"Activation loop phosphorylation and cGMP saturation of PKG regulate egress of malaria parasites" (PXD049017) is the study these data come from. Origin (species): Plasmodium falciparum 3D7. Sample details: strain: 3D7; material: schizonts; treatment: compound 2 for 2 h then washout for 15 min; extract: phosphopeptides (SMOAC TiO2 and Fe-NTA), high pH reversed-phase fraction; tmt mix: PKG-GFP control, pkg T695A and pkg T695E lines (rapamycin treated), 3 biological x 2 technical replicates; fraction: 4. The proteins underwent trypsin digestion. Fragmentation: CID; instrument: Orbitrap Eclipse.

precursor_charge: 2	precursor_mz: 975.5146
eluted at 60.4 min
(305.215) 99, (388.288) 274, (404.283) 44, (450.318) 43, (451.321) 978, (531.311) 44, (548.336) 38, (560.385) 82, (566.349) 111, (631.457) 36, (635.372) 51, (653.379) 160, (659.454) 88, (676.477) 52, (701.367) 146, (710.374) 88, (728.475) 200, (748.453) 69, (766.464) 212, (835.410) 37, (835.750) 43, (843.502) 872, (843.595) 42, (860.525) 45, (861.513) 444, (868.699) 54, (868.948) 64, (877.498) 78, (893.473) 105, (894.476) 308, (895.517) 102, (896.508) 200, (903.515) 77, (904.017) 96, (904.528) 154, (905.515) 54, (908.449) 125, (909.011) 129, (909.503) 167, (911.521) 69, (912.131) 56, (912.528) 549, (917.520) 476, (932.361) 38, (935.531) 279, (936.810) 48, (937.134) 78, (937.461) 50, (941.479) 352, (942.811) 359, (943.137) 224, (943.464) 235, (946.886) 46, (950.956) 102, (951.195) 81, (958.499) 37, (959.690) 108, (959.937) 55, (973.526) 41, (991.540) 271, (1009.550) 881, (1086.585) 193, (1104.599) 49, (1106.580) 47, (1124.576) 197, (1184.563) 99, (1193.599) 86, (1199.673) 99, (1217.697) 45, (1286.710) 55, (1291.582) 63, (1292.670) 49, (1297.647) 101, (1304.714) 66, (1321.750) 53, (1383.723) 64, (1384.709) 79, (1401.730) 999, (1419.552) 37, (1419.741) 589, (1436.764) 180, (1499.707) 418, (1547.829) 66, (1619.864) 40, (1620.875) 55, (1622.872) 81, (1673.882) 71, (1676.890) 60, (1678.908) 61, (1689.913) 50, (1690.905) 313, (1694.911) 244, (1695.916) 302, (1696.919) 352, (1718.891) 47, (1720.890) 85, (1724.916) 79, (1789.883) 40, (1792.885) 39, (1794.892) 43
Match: [TMTpro]-VRVS[Phospho]DNELSDK[TMTpro] - 0.99
Mods: a TMTpro tag on the N-terminus, phosphorylation on S4 and a TMTpro tag on K11; Formula: C67[13C]14H139N18[15N]4O30P; Theoretical neutral mass: 1949.0116 Da; Cleavages seen: 9 of 10; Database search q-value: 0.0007; Neutral mass: 1949.015 Da
Peak assignments:
y1 451.321
y2 566.349
y3 653.379
y4 766.464
y6 1009.550
y7 1124.576
y8 1291.582
b1 404.283
b2 560.385
b3 659.454
b5 941.479
b7 1184.563
b8 1297.647
b10 1499.707
y2-H2O 548.336
y3-H2O 635.372
y4-H2O 748.453
y5-H2O 877.498
y6-H2O 991.540
y8-H3PO4 1193.599
y9-H3PO4 1292.670
b4-H3PO4 728.475
b5-H3PO4 843.502
b7-H3PO4 1086.585
b8-H3PO4 1199.673
b9-H3PO4 1286.710
b10-H3PO4 1401.730
b10-H3PO4++ 701.367
a3 631.457
whole tag 305.215